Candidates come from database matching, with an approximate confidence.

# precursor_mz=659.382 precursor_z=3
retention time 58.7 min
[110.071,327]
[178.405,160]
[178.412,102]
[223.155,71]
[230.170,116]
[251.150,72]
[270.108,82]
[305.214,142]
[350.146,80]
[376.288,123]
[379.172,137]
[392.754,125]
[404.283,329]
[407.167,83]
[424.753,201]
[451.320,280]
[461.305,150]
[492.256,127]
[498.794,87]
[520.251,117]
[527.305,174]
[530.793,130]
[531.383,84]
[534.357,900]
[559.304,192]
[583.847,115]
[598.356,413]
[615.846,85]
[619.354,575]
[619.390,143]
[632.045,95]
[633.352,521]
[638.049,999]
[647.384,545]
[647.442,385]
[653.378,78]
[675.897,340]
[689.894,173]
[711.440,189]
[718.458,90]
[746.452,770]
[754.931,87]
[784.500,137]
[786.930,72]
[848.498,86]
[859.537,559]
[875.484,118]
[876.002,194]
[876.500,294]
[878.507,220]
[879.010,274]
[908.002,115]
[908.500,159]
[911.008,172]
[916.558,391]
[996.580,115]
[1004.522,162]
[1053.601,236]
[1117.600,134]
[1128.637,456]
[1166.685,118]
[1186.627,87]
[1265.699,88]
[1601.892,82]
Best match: [TMTpro]-VGWVLGPDHIM[Oxidation]K[TMTpro]
Match confidence: 99%
Modified residues: a TMTpro tag on the N-terminus, oxidation on M11 and a TMTpro tag on K12 | Chemical formula: C79[13C]14H148N18[15N]4O22S | Monoisotopic mass: 1975.1210 Da | Matched intensity: 74% | Backbone bonds with an ion: 10 of 11 | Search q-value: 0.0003 | Protein: Kynurenine--oxoglutarate transaminase 1 (KYAT1, Q16773) | Location: 256-267 | Organism: Homo sapiens | Residues the ladder does not order: P7-D8
Marked peaks:
110.071 H immonium
223.155 internal HI-CO
251.150 internal HI
270.108 internal GPD
305.214 intact tag
350.146 internal PDH
376.288 a1
392.754 y4-CH4SO²⁺
404.283 b1
407.167 internal GPDH
424.753 y4²⁺
451.320 y1
461.305 b2
498.794 y6-CH4SO²⁺
527.305 y7-CH4SO²⁺
530.793 y6²⁺
534.357 y2-CH4SO
559.304 y7²⁺
583.847 y8-CH4SO²⁺
598.356 y2
615.846 y8²⁺
619.390 a3
633.352 b9²⁺
638.049 precursor-CH4SO³⁺
647.384 b3
647.442 y3-CH4SO
653.378 precursor-H2O³⁺
689.894 b10²⁺
711.440 y3
718.458 a4
746.452 b4
754.931 y11-CH4SO²⁺
784.500 y4-CH4SO
786.930 y11²⁺
848.498 y4
859.537 b5
916.558 b6
996.580 y6-CH4SO
1053.601 y7-CH4SO
1117.600 y7
1128.637 b8
1166.685 y8-CH4SO
1265.699 b9

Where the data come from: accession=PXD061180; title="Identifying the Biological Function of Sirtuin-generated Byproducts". Derived from Homo sapiens. Proteins were proteolysed with trypsin. Precursors were fragmented using HCD; instrument: Orbitrap Fusion Lumos.